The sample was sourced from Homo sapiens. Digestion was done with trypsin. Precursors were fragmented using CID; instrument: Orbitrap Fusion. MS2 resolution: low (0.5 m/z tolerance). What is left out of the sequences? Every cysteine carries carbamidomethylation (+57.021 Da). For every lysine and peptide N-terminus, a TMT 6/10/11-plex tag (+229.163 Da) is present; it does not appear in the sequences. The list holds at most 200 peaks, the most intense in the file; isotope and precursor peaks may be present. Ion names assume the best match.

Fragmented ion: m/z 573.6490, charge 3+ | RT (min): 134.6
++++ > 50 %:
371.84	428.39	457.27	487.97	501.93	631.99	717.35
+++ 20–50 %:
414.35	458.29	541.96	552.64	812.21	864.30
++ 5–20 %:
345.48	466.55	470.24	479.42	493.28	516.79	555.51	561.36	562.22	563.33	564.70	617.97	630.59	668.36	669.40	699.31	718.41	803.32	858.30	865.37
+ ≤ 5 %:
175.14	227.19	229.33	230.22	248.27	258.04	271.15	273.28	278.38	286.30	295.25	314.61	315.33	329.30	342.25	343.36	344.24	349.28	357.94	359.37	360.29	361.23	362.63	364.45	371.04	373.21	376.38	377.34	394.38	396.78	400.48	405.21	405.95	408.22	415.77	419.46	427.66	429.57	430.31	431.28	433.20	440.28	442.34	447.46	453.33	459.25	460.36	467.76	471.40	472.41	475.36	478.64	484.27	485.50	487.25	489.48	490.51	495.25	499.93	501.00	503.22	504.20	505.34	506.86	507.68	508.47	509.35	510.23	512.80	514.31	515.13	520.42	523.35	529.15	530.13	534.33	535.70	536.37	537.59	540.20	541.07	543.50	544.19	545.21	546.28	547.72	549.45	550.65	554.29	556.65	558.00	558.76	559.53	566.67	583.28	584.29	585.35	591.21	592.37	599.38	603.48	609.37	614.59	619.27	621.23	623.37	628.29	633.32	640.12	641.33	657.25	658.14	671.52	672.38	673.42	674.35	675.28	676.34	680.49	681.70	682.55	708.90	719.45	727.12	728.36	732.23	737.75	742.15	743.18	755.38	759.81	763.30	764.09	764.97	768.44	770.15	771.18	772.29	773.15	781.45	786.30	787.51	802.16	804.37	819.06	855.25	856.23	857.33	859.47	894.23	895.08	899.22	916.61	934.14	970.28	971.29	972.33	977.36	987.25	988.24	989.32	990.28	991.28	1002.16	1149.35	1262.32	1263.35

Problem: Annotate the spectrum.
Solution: 359.37: y7++ | 360.29: y4 | 361.23: y4 isotope | 371.84: b5++ | 428.39: b6++ | 457.27: y5 | 501.93: b7++ | 514.31: b2 | 515.13: b2 isotope | 631.99: b9++ | 717.35: y7 | 718.41: y7 isotope | 864.30: y8 | 865.37: y8 isotope

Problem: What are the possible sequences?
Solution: FHGGNLFFLPGGAR, confident, 99%